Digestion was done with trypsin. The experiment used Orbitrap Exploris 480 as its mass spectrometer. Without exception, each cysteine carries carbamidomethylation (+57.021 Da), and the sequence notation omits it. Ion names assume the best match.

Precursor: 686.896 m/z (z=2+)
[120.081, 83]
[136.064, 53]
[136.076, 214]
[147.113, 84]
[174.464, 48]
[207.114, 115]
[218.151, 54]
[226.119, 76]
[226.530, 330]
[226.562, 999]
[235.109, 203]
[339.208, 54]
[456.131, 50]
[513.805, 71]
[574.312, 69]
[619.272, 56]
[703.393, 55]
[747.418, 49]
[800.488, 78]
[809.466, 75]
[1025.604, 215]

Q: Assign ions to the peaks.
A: 136.08 (Y immonium), 147.11 (y1), 207.11 (a2), 218.15 (y2), 235.11 (b2), 800.49 (y7), 1025.60 (y9)

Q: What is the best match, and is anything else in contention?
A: YAIPQLLQIDAK [0.99]

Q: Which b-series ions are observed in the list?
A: b2.

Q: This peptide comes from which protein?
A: Transcription factor hoxa13 (FOMPIDRAFT_98017, S8E8K5, Fomitopsis schrenkii), residues 192 to 203.

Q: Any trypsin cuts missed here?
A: None were missed.